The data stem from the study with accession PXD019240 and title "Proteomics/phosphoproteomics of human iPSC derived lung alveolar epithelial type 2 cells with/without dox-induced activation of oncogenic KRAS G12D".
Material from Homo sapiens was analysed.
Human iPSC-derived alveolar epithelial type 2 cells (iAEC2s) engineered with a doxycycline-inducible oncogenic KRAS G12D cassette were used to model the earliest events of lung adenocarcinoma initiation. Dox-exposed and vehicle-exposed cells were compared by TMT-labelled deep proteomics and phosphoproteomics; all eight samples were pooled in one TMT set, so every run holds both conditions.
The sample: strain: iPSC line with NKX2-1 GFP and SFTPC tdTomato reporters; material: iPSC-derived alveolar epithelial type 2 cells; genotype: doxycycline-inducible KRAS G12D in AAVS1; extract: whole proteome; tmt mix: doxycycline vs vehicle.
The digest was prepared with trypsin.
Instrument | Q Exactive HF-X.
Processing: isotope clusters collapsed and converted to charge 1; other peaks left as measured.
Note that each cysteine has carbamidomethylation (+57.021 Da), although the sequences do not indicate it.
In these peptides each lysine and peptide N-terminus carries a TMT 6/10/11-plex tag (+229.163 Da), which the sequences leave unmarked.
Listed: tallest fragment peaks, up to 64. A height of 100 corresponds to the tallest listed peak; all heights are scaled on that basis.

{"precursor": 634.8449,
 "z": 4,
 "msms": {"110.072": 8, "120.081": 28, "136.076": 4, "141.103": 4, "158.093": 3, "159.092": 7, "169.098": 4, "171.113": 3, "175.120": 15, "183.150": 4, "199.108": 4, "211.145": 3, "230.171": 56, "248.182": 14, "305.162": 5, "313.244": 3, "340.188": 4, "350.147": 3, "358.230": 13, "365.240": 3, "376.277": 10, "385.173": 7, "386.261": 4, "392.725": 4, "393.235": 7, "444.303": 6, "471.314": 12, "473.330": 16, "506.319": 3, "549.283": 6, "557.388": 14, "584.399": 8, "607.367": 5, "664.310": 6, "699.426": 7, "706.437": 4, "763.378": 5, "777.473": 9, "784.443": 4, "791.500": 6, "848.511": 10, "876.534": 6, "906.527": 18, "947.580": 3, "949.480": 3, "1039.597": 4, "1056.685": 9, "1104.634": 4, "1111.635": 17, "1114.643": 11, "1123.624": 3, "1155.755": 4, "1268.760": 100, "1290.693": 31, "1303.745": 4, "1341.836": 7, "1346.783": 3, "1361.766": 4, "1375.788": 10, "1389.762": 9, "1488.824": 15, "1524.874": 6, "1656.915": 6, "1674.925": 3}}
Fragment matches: Imm-F at 120.081; y1-NH3 at 158.093; y1 at 175.120; intact tag at 230.171; b2 at 444.303; a3 at 473.330; y4 at 549.283; y5 at 664.310; y6 at 763.378; y8 at 949.480; b10 at 1303.745; b12 at 1488.824; b14-H2O at 1656.915; b14 at 1674.925
Top candidate: LTGMAFRVPTANVSVVDLTCR (90%)
Modified residues: only the fixed ones
Molecular formula: C107[13C]4H187N30[15N]O32S2
Monoisotopic mass: 2535.3504 Da
Share of listed intensity explained: 28%
Protein: Glyceraldehyde-3-phosphate dehydrogenase (GAPDH, P04406)
Taxon: Homo sapiens
Residues whose order the peaks leave open: L1-T2, G3-T10, A11-N12, L18-C20